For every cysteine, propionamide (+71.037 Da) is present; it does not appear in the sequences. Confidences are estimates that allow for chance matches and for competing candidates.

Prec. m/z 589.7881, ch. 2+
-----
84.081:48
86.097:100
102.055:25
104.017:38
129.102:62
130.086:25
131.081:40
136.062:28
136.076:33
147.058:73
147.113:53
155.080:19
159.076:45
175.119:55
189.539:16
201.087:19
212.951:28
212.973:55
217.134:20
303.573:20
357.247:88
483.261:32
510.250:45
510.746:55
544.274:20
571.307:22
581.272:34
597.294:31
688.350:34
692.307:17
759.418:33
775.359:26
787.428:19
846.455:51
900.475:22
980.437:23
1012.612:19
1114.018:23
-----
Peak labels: 147.113 y1 +K | 357.247 y3 +PL | 759.418 y7 | 846.455 y8 +S | 510.746 y9^2+ +C | 159.076 b2 +GT | 129.102 y1-18 | 130.086 y1-17 | 131.081 a2 | 581.272 parent-17^2+ | 84.081 imm(K-17) | 86.097 imm(L/I)
Best hit: GTCSDSSLPLK
Confidence in the match: almost certain
Modifications: only the fixed ones | Molecular formula: C48H83N13O19S | Monoisotopic mass: 1177.5649 Da | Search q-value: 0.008 | Stretches of unproven order: G1-T2, D5-L8, P9-L10

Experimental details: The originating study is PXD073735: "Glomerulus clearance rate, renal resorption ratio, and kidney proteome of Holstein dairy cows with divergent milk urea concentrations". The specimen is from Bos taurus. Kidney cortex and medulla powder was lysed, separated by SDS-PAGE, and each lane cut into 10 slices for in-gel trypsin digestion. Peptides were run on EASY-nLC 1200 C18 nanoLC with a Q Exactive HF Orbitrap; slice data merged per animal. Conditions of this sample: strain: German Holstein; material: kidney cortex and medulla; medium: total mixed ration, 15% crude protein. The protease here was trypsin. MS instrument: Q Exactive HF.